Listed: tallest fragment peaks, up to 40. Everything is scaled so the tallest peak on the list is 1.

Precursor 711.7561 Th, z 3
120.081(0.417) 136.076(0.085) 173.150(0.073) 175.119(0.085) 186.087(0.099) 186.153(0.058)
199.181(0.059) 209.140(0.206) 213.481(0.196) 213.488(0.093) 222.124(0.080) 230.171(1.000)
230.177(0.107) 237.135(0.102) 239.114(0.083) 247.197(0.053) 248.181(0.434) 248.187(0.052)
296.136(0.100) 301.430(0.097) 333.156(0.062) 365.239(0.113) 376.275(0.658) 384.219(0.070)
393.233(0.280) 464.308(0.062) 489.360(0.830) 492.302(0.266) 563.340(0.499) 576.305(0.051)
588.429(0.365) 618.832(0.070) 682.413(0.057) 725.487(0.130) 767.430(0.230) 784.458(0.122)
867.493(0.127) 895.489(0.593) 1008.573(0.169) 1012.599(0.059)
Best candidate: (tmt)-YVAFGQLIEGTHVLK(tmt)
Conf.: confident
PTMs: a TMT 6/10/11-plex tag on the N-terminus and a TMT 6/10/11-plex tag on K15
Formula: C95[13C]8H163N21[15N]2O25
Calculated monoisotopic mass: 2132.2400 Da
Mass error: +3.1 ppm
Bond coverage: 11 of 14
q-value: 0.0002
Precursor neutral mass: 2132.246 Da
Residues whose order the peaks leave open: F4-G5, E9-T11
Fragment assignments:
120.081,F immonium
136.076,Y immonium
186.087,int(GQ)
209.140,int(HV-CO)
230.171,tag ion
237.135,int(HV)
239.114,int(TH)
296.136,int(GTH)
333.156,int(FGQ)
365.239,a1
376.275,y1
393.233,b1
464.308,a2
489.360,y2
492.302,b2
563.340,b3
588.429,y3
725.487,y4
767.430,b5
867.493,a6
895.489,b6
1008.573,b7
1012.599,y7

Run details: The sample under study is from Mus musculus. Experimental condition: run type: fraction series; material: hippocampus; time: 12 months of age; extract: RIPA-insoluble fraction (8 M urea, 2% SDS); tmt mix: wild type and N40K transgenic; fraction: 33. Protease for the digest: trypsin. Instrument and fragmentation method: Q Exactive HF, HCD.